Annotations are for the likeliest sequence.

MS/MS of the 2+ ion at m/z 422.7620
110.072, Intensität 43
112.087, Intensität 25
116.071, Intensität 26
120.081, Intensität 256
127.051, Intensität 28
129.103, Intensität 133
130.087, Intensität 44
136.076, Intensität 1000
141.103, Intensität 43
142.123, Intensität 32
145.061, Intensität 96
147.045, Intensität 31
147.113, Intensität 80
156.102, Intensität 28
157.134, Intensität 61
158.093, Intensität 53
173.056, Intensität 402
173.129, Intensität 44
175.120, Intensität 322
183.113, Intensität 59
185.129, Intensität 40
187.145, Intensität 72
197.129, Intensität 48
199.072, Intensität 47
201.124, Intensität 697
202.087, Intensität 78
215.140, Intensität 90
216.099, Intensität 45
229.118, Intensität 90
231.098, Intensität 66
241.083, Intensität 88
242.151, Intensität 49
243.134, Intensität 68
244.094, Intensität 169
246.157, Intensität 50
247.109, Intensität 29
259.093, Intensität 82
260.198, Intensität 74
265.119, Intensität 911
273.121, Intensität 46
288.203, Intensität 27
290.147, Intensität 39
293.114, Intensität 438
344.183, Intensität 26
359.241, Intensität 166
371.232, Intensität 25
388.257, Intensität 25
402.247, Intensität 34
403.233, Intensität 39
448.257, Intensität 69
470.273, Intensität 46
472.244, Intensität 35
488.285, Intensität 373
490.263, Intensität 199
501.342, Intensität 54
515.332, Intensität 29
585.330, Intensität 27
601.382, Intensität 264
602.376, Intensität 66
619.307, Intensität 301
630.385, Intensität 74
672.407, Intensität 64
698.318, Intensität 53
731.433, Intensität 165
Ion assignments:
ion	m/z
y1 +K	147.11
y2 +L	260.20
y3 +Q	388.26
y4 +L	501.34
y5 +E	630.39
y6 +T	731.43
b2 +IT	215.14
b3 +E	344.18
b5 +LQ	585.33
y1-H2O	129.10
y1-NH3	130.09
y3-NH3	371.23
b2-H2O	197.13
a2	187.15
Peptide call: ITELQLK
Reliability: very likely
Next best: none
Calculated mass: 843.5066 Da; Precursor mass error: +3.4 ppm; Source protein: Nucleoprotein TPR (TPR, P12270); Protein positions: 576-582; Protein's organism: Homo sapiens

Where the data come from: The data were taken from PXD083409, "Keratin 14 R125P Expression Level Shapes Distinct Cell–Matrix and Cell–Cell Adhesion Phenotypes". Source species: Homo sapiens. Experimental condition: material: integrin adhesion complexes from keratinocytes; time: 72 h culture; extract: DTBP-crosslinked integrin adhesion complex isolation, in-gel trypsin digestion. The protease here was trypsin. MS instrument: Q Exactive HF.